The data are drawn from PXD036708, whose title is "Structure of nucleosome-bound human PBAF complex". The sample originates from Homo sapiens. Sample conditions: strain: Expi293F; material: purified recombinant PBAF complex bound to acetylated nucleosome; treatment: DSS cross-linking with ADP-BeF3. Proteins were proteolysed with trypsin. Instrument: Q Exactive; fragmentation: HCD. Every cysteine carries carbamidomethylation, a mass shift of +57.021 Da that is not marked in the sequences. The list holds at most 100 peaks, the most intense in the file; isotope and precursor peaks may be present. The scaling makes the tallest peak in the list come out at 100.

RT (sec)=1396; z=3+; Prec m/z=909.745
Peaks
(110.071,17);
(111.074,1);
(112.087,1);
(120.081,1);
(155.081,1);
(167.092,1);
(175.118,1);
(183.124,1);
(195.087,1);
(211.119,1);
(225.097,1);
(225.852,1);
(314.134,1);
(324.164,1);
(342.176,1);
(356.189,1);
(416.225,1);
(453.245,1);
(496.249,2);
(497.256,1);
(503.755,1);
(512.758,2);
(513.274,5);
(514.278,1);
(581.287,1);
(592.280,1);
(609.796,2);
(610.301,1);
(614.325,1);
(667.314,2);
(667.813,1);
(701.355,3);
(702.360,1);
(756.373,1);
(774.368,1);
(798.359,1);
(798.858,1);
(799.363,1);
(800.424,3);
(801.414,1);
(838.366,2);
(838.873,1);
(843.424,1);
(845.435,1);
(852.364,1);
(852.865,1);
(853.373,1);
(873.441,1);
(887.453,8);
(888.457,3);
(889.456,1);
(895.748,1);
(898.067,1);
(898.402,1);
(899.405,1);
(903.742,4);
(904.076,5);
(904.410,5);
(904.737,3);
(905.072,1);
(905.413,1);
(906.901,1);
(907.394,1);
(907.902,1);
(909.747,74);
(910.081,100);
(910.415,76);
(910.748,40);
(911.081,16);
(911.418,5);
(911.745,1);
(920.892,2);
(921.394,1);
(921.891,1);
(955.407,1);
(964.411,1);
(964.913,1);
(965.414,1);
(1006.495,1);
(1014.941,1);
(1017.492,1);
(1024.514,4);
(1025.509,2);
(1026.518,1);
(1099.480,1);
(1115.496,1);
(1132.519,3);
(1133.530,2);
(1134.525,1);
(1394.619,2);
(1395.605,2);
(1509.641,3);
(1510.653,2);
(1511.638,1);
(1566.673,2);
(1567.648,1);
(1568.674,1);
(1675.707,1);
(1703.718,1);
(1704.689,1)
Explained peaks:
- y1, 175.12
- y6, 614.33
- y7, 701.36
- y8, 800.42
- y9, 887.45
- y10, 1024.51
- y10++, 512.76
- y11++, 581.29
- y12++, 609.80
- y13++, 667.31
- y15++, 798.36
- b4, 416.23
- b5, 513.27
- b8, 774.37
- b9, 873.44
- b11, 1017.49
- b12, 1132.52
- b14, 1394.62
- b15, 1509.64
- b16, 1566.67
- b17, 1703.72
- b17++, 852.36
- b18++, 920.89
- b19++, 964.41
- y3-NH3, 342.18
- y10-H2O, 1006.50
- y10-H2O++, 503.76
- b2-NH3, 211.12
- b5-NH3, 496.25
- b12-NH3, 1115.50
- b19-H2O++, 955.41
- b22-NH3++, 1099.48
- parent-H2O+++, 903.74
- parent+++, 909.75
- int PG, 155.08
- int GH-CO, 167.09
- int GH, 195.09
- int HS, 225.10
- int HSV, 324.16
- H immonium, 110.07
- R-NH3 immonium, 112.09
- F immonium, 120.08
- H immonium iso1, 111.07
- b5-NH3 iso1, 497.26
- b5 iso1, 514.28
- y12++ iso1, 610.30
- y13++ iso1, 667.81
- y7 iso1, 702.36
- y15++ iso1, 798.86
- y15++ iso2, 799.36
- b17++ iso1, 852.87
- b17++ iso2, 853.37
- y9 iso1, 888.46
- y9 iso2, 889.46
- parent-H2O+++ iso1, 904.08
- parent-H2O+++ iso2, 904.41
- parent-H2O+++ iso3, 904.74
- parent+++ iso1, 910.08
- parent+++ iso2, 910.42
- parent+++ iso3, 910.75
- b18++ iso1, 921.39
- b18++ iso2, 921.89
- b19++ iso1, 964.91
- b19++ iso2, 965.41
- y10 iso1, 1025.51
- y10 iso2, 1026.52
- b12 iso1, 1133.53
- b12 iso2, 1134.53
- b15 iso1, 1510.65
Matches:
* RATSPSSSVSGDFDDGHHSVSTPGPSR - firm
PTMs: none; Monoisotopic mass: 2726.2281 Da; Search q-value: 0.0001; Protein match: Protein polybromo-1 (PBRM1, Q86U86); Location: 7-33; Protein's organism: Homo sapiens; Neutral mass: 2726.213 Da; Order not fixed by the main ion series: R1-S4, S10-G11, F13-D14, T22-S26